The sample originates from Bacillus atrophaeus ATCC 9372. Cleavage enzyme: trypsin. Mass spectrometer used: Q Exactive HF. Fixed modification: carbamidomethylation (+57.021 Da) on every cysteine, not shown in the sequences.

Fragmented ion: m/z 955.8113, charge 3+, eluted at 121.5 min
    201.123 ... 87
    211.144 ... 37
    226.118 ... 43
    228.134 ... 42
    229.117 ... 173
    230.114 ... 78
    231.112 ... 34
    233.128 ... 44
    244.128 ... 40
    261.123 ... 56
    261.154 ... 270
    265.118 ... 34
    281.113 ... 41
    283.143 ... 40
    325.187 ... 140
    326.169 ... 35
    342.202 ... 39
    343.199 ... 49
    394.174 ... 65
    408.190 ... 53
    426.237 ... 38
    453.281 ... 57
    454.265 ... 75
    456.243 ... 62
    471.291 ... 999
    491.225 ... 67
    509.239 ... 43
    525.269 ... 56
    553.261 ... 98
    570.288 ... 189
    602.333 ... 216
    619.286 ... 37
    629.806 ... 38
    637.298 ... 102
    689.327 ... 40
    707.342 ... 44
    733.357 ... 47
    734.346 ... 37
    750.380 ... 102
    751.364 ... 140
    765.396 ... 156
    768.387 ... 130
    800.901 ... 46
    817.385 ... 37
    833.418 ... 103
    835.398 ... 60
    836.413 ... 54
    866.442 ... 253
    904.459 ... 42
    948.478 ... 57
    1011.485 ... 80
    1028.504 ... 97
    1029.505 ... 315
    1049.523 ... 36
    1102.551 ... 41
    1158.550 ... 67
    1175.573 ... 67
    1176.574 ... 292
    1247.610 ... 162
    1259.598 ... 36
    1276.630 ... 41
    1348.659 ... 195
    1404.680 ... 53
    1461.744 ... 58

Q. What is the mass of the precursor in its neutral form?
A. First m/z − 1.00728, then × 3: 2864.412 Da.

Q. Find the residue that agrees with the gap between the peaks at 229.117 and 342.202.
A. Gap: 113.085 | Match: leucine or isoleucine (L/I) | Residue mass: 113.084

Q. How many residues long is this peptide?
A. 24 amino acid residues.

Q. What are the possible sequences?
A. VELNNPTPYFTQLTAFYTYMPINK [almost certain, 99%]

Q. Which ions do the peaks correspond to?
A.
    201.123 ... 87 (a2)
    211.144 ... 37 (PI internal)
    226.118 ... 43 (none)
    228.134 ... 42 (LN internal)
    229.117 ... 173 (b2)
    230.114 ... 78 (TQ internal)
    231.112 ... 34 (none)
    233.128 ... 44 (PY-CO internal)
    244.128 ... 40 (y2-NH3)
    261.123 ... 56 (PY internal)
    261.154 ... 270 (y2)
    265.118 ... 34 (YT internal)
    281.113 ... 41 (none)
    283.143 ... 40 (none)
    325.187 ... 140 (PIN internal)
    326.169 ... 35 (none)
    342.202 ... 39 (b3)
    343.199 ... 49 (TQL internal)
    394.174 ... 65 (none)
    408.190 ... 53 (PYF internal)
    426.237 ... 38 (none)
    453.281 ... 57 (y4-H2O)
    454.265 ... 75 (y4-NH3)
    456.243 ... 62 (b4)
    471.291 ... 999 (y4)
    491.225 ... 67 (none)
    509.239 ... 43 (TPYF internal)
    525.269 ... 56 (none)
    553.261 ... 98 (b5-NH3)
    570.288 ... 189 (b5)
    602.333 ... 216 (y5)
    619.286 ... 37 (none)
    629.806 ... 38 (none)
    637.298 ... 102 (PYFTQ internal)
    689.327 ... 40 (none)
    707.342 ... 44 (PTPYFT internal)
    733.357 ... 47 (none)
    734.346 ... 37 (none)
    750.380 ... 102 (b7-H2O)
    751.364 ... 140 (b7-NH3)
    765.396 ... 156 (y6)
    768.387 ... 130 (b7)
    800.901 ... 46 (none)
    817.385 ... 37 (none)
    833.418 ... 103 (none)
    835.398 ... 60 (none)
    836.413 ... 54 (none)
    866.442 ... 253 (y7)
    904.459 ... 42 (none)
    948.478 ... 57 (none)
    1011.485 ... 80 (b9-NH3)
    1028.504 ... 97 (b9)
    1029.505 ... 315 (y8)
    1049.523 ... 36 (y17^2)
    1102.551 ... 41 (none)
    1158.550 ... 67 (b10-NH3)
    1175.573 ... 67 (b10)
    1176.574 ... 292 (y9)
    1247.610 ... 162 (y10)
    1259.598 ... 36 (b11-NH3)
    1276.630 ... 41 (b11)
    1348.659 ... 195 (y11)
    1404.680 ... 53 (b12)
    1461.744 ... 58 (y12)

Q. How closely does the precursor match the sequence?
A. By calculation the m/z is 955.8104, which means an error of +0.9 ppm.

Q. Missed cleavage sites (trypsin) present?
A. No.